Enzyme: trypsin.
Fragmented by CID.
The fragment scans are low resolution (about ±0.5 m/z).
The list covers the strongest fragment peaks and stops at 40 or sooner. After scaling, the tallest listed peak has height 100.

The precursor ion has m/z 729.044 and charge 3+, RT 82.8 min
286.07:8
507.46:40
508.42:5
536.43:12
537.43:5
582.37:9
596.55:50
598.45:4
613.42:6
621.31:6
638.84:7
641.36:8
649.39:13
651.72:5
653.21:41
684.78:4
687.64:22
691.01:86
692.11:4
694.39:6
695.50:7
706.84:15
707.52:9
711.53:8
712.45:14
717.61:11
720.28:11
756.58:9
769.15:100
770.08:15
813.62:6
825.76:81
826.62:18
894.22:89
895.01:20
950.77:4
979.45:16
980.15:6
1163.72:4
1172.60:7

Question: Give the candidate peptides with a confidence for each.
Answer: DLGLHIYAC(+57.02)ETRPVLQGSR, 99%

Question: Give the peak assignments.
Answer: 286.07 b3 | 507.46 y9++ | 536.43 b5 | 537.43 b5 M+1 | 596.55 y15+++ | 641.36 y6-H2O | 649.39 b6 | 651.72 y11++ | 653.21 y17+++ | 687.64 y12++ | 691.01 y18+++ | 706.84 b12-H2O++ or b12-NH3++ | 756.58 y7 | 769.15 y13++ | 813.62 b14++ | 825.76 y14++ | 894.22 y15++ | 950.77 y16++ | 979.45 y17++ | 1172.60 b10

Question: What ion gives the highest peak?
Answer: m/z 769.15 represents y13++, namely the last 13 residues (YACETRPVLQGSR), charge 2+.

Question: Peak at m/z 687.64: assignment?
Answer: The signal at m/z 687.64 is annotated y12++: the last 12 residues (ACETRPVLQGSR), charge 2+.

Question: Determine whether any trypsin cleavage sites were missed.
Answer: No missed cleavages.